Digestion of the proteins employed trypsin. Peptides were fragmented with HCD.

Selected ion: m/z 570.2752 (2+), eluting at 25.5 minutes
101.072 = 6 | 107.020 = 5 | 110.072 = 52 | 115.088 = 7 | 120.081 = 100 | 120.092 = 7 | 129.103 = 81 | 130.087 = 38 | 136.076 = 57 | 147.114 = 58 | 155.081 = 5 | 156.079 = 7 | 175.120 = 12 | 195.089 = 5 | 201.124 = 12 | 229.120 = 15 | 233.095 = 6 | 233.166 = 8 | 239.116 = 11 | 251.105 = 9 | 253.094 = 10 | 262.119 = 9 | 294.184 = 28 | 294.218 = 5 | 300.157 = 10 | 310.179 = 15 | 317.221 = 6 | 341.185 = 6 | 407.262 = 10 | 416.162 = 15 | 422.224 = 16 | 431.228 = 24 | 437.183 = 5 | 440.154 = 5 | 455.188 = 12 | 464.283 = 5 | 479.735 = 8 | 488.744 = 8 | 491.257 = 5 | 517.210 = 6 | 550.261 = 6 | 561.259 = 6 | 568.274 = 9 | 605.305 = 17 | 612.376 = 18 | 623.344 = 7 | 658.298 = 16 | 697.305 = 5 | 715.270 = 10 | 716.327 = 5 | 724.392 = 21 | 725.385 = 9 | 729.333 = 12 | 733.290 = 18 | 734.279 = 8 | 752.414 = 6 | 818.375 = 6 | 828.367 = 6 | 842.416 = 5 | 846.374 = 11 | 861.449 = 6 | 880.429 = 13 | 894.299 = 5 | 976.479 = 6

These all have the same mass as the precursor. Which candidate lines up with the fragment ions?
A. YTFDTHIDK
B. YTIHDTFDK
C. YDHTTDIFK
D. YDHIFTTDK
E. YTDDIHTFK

C

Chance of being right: 0.99
Ions assigned:
| m/z | ion |
|---|---|
| 147.114 | y1 |
| 294.184 | y2 |
| 407.262 | y3 |
| 623.344 | y5 |
| 724.392 | y6 |
| 861.449 | y7 |
| 431.228 | y7^2+ |
| 976.479 | y8 |
| 488.744 | y8^2+ |
| 416.162 | b3 |
| 517.210 | b4 |
| 733.290 | b6 |
| 846.374 | b7 |
| 129.103 | y1-H2O |
| 130.087 | y1-NH3 |
| 422.224 | y7-H2O^2+ |
| 479.735 | y8-H2O^2+ |
| 715.270 | b6-H2O |
| 828.367 | b7-H2O |
| 251.105 | a2 |
| 818.375 | a7 |
| 561.259 | parent-H2O^2+ |
| 201.124 | int. DI-CO |
| 229.120 | int. DI |
| 239.116 | int. HT |
| 253.094 | int. DH |
| 110.072 | immonium H |
| 120.081 | immonium F |
| 136.076 | immonium Y |